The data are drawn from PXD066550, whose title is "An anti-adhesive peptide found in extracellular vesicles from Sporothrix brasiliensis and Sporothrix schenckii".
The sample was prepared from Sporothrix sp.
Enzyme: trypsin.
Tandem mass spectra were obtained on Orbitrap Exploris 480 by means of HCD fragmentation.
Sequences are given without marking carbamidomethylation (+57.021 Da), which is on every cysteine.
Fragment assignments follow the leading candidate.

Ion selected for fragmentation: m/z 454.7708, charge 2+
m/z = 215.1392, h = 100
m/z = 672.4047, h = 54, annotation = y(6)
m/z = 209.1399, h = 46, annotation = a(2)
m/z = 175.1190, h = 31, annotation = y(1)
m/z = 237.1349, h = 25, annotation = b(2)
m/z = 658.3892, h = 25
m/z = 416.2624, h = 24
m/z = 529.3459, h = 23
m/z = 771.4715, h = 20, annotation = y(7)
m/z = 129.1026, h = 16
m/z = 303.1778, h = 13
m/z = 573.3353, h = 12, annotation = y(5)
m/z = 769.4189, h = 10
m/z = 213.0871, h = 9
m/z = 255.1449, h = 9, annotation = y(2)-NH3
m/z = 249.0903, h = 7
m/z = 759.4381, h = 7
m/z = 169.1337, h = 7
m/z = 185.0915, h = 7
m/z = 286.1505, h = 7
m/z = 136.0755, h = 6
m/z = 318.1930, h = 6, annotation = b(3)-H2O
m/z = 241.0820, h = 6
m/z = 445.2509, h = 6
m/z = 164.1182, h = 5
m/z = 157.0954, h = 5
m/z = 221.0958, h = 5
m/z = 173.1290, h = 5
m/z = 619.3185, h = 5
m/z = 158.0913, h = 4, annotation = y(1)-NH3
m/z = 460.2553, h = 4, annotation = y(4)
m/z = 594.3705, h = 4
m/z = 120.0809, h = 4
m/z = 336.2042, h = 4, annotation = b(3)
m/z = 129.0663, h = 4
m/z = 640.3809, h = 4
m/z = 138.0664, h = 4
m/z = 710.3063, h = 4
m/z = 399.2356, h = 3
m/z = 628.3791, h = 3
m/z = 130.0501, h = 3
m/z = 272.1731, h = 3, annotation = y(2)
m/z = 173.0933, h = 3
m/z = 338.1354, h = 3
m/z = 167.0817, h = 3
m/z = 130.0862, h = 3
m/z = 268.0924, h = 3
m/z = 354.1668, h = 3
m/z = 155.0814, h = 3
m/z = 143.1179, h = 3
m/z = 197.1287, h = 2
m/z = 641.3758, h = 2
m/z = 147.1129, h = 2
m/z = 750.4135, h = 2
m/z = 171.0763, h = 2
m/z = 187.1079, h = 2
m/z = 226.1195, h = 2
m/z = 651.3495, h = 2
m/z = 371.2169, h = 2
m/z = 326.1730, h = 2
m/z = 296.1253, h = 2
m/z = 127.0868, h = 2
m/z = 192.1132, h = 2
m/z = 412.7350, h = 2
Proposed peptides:
  HVVLSTPR | high, 99%
Elemental formula: C40H69N13O11
Calculated mass: 907.5240 Da
Share of listed intensity explained: 36%
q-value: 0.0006
Source protein: Protein required for ethanol metabolism (SYM1, A0ABP0DJG3)
Order not fixed by the main ion series: S5-T6
Likely interfering peptide: M[Oxidation]TEIIQR (2+), giving 249.0903 [b(2)], 303.1778 [y(2)], 416.2624 [y(3)], 529.3459 [y(4)], 658.3892 [y(5)], 759.4381 [y(6)]